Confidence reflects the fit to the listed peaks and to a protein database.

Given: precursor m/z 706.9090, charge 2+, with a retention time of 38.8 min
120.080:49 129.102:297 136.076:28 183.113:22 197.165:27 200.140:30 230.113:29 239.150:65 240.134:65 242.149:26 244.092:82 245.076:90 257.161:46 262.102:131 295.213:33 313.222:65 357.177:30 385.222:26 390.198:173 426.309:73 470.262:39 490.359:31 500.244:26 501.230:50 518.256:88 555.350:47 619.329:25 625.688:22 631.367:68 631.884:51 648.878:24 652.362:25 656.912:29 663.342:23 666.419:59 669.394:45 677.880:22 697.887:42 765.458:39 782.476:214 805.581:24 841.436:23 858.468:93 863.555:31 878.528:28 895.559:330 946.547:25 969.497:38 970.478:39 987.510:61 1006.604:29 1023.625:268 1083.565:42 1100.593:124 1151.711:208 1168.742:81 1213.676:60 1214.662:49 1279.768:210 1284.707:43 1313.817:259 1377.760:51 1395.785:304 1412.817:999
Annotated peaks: 183.113 -> b2-NH3+, 200.140 -> b2+, 242.149 -> internal IQ, 244.092 -> y2-H2O+, 245.076 -> y2-NH3+, 257.161 -> internal QK, 262.102 -> y2+, 295.213 -> b3-H2O+, 313.222 -> b3+, 357.177 -> internal IEN, 385.222 -> internal QKQ, 390.198 -> y3+, 426.309 -> b4+, 470.262 -> internal IIEN, 500.244 -> y4-H2O+, 501.230 -> y4-NH3+, 518.256 -> y4+, 555.350 -> b5+, 652.362 -> b6-NH3+, 669.394 -> b6+, 782.476 -> b7+, 841.436 -> y7-NH3+, 858.468 -> y7+, 878.528 -> b8-NH3+, 895.559 -> b8+, 969.497 -> y8-H2O+, 970.478 -> y8-NH3+, 987.510 -> y8+, 1023.625 -> b9+, 1083.565 -> y9-NH3+, 1100.593 -> y9+, 1151.711 -> b10+, 1213.676 -> y10+, 1279.768 -> b11+, 1284.707 -> y11+, 1412.817 -> precursor+
Peptide call: KAIIENLIQKQD
Match confidence: firm, 99%
Modifications: none | Elemental formula: C62H109N17O20 | Precursor mass error: -0.0 ppm | Bonds covered: 11 of 11 | Protein match: Carboxypeptidase D (CPD, O75976) | Protein positions: 1077-1088 | Measured neutral mass: 1411.803 Da

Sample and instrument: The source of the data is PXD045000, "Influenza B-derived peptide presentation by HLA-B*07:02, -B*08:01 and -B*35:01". Taxonomy: Homo sapiens. The sample: strain: C1R.B*07:02; material: B-lymphoblastoid cells; genotype: transfected with HLA-B*07:02; treatment: uninfected; extract: HLA class I peptides immunopurified with W6/32 antibody; fraction: pool 8. The workflow contained no protease digestion step. Analysis was carried out on Q Exactive.